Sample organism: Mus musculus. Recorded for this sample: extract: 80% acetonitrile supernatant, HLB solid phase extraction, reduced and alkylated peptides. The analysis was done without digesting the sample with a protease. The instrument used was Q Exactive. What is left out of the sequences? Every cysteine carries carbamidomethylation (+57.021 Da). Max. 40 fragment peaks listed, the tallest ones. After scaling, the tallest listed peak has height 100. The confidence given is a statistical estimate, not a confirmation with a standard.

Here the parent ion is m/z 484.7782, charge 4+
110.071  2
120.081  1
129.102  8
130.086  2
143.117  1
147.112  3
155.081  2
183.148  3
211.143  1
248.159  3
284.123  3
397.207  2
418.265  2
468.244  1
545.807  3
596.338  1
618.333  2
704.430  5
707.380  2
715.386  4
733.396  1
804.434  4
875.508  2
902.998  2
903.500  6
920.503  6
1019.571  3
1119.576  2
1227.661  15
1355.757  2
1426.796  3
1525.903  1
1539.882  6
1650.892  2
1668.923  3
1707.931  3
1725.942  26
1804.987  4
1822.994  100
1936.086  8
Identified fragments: y1+ at 147.112, y2+ at 248.159, y4+ at 418.265, y7+ at 704.430, y9+ at 920.503, y10+ at 1019.571, y11++ at 545.807, y12+ at 1227.661, y13+ at 1355.757, y14+ at 1426.796, y15+ at 1539.882, y16+ at 1668.923, y17+ at 1725.942, y18+ at 1822.994, b2+ at 211.143, b4+ at 397.207, y1-H2O+ at 129.102, y1-NH3+ at 130.086, y17-H2O+ at 1707.931, y18-H2O+ at 1804.987, y18-H2O++ at 902.998, a2+ at 183.148, precursor+ at 1936.086, int. PG at 155.081, int. PGE at 284.123, int. PGELA at 468.244, int. PGELAK at 596.338, imm. H at 110.071
Possible sequences:
#1 LPGELAKHAVSEGTKAVTK | very strong
PTMs: none
Elemental formula: C85H146N24O27
Precursor mass error: +2.5 ppm
Matched intensity: 89%
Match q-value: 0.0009
Neutral mass: 1935.084 Da
Stretches of unproven order: S11-E12, G13-K15, A16-V17